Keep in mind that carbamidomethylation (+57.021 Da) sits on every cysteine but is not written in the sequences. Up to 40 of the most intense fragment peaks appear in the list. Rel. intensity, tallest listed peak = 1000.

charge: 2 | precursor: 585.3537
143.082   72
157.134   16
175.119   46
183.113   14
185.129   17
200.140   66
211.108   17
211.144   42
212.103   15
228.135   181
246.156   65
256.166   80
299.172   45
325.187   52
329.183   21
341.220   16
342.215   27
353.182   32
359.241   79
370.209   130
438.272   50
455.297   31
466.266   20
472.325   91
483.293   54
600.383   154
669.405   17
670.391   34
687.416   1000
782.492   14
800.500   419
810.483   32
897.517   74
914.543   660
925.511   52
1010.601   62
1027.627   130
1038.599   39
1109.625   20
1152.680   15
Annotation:
143.082,b2+
157.134,int(AL-CO)
175.119,y1+
185.129,int(AL)
200.140,int(LN-CO)
228.135,int(LN)
246.156,y2+
256.166,b3+
299.172,int(ALN)
329.183,int(ISQ)
341.220,int(LNI)
342.215,y3-NH3+
353.182,b4-NH3+
359.241,y3+
370.209,b4+
455.297,y4-NH3+
466.266,b5-NH3+
472.325,y4+
483.293,b5+
600.383,y5+
669.405,y6-H2O+
670.391,y6-NH3+
687.416,y6+
782.492,y7-H2O+
800.500,y7+
897.517,y8-NH3+
914.543,y8+
1010.601,y9-NH3+
1027.627,y9+
Rank 1: AALNISQIIAR - very strong
Formula: C51H92N16O15
Theoretical neutral mass: 1168.6928 Da
Share of listed intensity explained: 91%
Cleavages seen: 9 of 10
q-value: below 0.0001
Species: Trichoplusia ni
Precursor neutral mass: 1168.693 Da

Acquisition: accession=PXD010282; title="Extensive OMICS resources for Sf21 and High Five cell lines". The study's record names Spodoptera frugiperda and Trichoplusia ni. Sample details: strain: High Five; material: cells; extract: tryptic peptides, high pH reversed-phase prefractionated; method: MaxQuant Andromeda peak list, HCD FTMS. Proteolysis: trypsin. Multiply charged fragments may be listed at their singly charged m/z, since the data were charge-deconvoluted.